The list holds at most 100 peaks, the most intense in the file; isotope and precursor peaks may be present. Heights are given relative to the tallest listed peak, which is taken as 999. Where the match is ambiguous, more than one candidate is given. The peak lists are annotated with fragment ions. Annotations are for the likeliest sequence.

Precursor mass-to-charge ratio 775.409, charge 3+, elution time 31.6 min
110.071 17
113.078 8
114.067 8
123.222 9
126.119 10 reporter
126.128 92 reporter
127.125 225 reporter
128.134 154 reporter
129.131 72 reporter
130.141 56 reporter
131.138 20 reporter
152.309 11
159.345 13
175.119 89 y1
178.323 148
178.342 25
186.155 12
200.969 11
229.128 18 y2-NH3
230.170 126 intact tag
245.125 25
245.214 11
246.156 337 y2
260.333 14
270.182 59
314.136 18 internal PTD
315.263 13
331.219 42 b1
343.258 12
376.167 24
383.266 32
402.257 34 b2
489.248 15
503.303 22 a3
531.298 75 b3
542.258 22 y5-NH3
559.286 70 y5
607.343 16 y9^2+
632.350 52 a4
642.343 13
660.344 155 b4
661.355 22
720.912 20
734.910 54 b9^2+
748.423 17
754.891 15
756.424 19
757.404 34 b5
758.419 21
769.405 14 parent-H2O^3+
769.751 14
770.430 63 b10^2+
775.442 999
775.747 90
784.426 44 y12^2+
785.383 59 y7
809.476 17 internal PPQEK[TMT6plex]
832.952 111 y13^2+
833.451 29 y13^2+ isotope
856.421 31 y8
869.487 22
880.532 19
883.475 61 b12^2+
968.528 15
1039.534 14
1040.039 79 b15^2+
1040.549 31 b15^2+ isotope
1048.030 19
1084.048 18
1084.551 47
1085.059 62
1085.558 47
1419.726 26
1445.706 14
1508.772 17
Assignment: [TMT6plex]-TAEEPPQEK[TMT6plex]APEPTDAR
Confidence: 99%
Close rivals: none found
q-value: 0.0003
Order not shown by the fragments: P6-E8, P11-E12, P13-D15

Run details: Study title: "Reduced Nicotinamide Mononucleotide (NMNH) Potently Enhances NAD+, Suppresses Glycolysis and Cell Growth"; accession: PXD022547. Sample species: Homo sapiens. Conditions of this sample: material: cultured cells. Protein cleavage by trypsin. The fragmentation method was HCD, and the measurements were made on Orbitrap Fusion Lumos.